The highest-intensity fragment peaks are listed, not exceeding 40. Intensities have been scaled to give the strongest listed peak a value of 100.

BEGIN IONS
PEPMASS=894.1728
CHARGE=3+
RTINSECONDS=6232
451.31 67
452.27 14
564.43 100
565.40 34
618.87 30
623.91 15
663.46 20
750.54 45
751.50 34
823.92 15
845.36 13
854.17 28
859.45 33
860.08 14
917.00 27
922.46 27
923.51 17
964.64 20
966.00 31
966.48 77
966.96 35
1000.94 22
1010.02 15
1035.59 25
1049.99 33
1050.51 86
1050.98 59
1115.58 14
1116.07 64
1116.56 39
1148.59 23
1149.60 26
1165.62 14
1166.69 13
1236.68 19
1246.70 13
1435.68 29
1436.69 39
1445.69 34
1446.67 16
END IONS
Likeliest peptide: [TMTpro]-GFAGDAVLLDGDPLADVSVLK[TMTpro]
Estimated probability: 99%
Other contenders: none found
Modified residues: a TMTpro tag on the N-terminus and a TMTpro tag on K21 | Formula: C109[13C]14H200N24[15N]4O37 | Precursor error: -0.5 ppm | Backbone bonds with an ion: 9 of 20 | Measured neutral mass: 2679.497 Da
Peak identities: y1 at 451.31 | y2 at 564.43 | y3 at 663.46 | y4 at 750.54 | y6 at 964.64 | y18^2 at 1050.98 | b7 at 922.46 | b9 at 1148.59 | b12 at 1435.68 | b15^2 at 859.45 | b17^2 at 966.48 | b18^2 at 1010.02 | b20^2 at 1116.07 | b19-H2O^2 at 1049.99 | y13^2 or b14^2 at 823.92 | b18-H2O^2 or b18-NH3^2 at 1000.94 | y7 or b8 at 1035.59 | y1 iso1 at 452.27 | y2 iso1 at 565.40 | b7 iso1 at 923.51

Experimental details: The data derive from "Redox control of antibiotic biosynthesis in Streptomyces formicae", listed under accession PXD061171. The origin of the sample is Streptomyces formicae. The study examines how the formicamycin biosynthetic gene cluster in Streptomyces formicae is regulated by its pathway-specific regulators, including the redox-sensitive MarR-family repressor ForJ. Whole-cell proteomics compared wild type with a forJ deletion mutant grown on solid medium, using TMT16plex multiplexing with high-pH reversed-phase fractionation. Recorded for this sample: material: whole-cell biomass; medium: SFM agar; time: 5 days growth. Cleavage enzyme: trypsin. Acquisition: CID on Orbitrap Eclipse. Fragments were measured at unit resolution, so match them within 0.5 m/z.